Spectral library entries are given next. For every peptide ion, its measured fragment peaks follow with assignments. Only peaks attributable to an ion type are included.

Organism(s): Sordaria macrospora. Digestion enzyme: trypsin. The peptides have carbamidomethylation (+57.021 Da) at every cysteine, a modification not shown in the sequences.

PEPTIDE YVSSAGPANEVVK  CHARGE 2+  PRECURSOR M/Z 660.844
129.102: 1.2% y1-H2O | 136.076: 60.9% imm(Y) | 147.076: 1.3% int SS-CO | 147.113: 4.6% y1
157.061: 1.5% int SS-H2O | 175.071: 1.7% int SS | 187.108: 1.6% int VS | 228.098: 5.0% int SSA-H2O
235.144: 100.0% a2 | 244.092: 1.2% int NE | 246.108: 1.1% int SSA | 246.181: 3.7% y2
263.139: 29.0% b2 | 283.141: 1.5% int PAN | 332.160: 2.0% b3-H2O | 340.161: 1.7% int GPAN
350.172: 6.9% b3 | 378.718: 6.0% y7++ | 407.228: 3.2% y8++ | 412.182: 4.7% int PANE
419.193: 1.4% b4-H2O | 442.746: 1.2% y9++ | 474.293: 3.8% y4 | 490.227: 1.7% b5-H2O
511.251: 4.1% int PANEV | 588.333: 5.5% y5 | 756.425: 25.4% y7 | 813.448: 41.3% y8
884.479: 19.9% y9 | 971.511: 15.5% y10 | 1040.535: 4.0% y11-H2O | 1041.509: 1.2% y11-NH3
1058.552: 74.6% y11 | 1157.604: 1.8% y12
Probability correct: 99%

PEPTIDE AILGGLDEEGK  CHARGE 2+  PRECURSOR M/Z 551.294
84.081: 3.3% imm(K-NH3) | 86.097: 79.5% imm(L/I) | 129.103: 4.7% y1-H2O | 130.087: 1.2% y1-NH3
143.118: 3.5% int LG-CO | 147.113: 2.1% y1 | 157.134: 100.0% a2 | 171.113: 7.7% int LG
185.128: 58.4% b2 | 199.181: 3.7% int IL-CO | 204.134: 8.6% y2 | 227.176: 1.2% int IL
228.134: 4.7% int LGG | 245.077: 2.2% int DE | 298.212: 1.6% b3 | 315.167: 7.1% y3-H2O
333.177: 7.1% y3 | 343.160: 4.0% int GGLD | 374.118: 3.3% int DEE | 444.209: 4.5% y4-H2O
462.219: 11.3% y4 | 577.245: 14.4% y5 | 690.324: 4.7% y6 | 747.350: 24.5% y7
786.360: 1.5% y8-H2O | 804.374: 86.5% y8 | 899.439: 3.2% y9-H2O | 917.459: 62.7% y9
Probability correct: 99%

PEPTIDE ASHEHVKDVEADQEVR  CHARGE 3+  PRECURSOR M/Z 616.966
131.082: 4.5% a2 | 175.119: 25.8% y1 | 187.108: 14.2% int DV-CO | 209.141: 4.8% int HV-CO
215.105: 3.5% int DV | 237.135: 5.2% int HV | 249.098: 6.3% int HE-H2O | 267.109: 12.4% int HE
274.187: 45.7% y2 | 278.125: 11.8% b3-H2O | 296.135: 9.3% b3 | 343.200: 5.0% int VKD
403.230: 5.8% y3 | 407.172: 4.4% b4-H2O | 425.178: 15.6% b4 | 514.265: 14.0% y4-NH3
531.287: 48.2% y4 | 562.239: 25.6% b5 | 633.313: 7.6% a6 | 646.317: 48.4% y5
661.307: 31.3% b6 | 717.356: 100.0% y6 | 789.400: 8.0% b7 | 846.406: 89.9% y7
887.412: 5.2% b8-NH3 | 904.427: 13.0% b8 | 945.465: 42.6% y8 | 1060.490: 30.7% y9
1188.595: 12.2% y10
Probability correct: 99%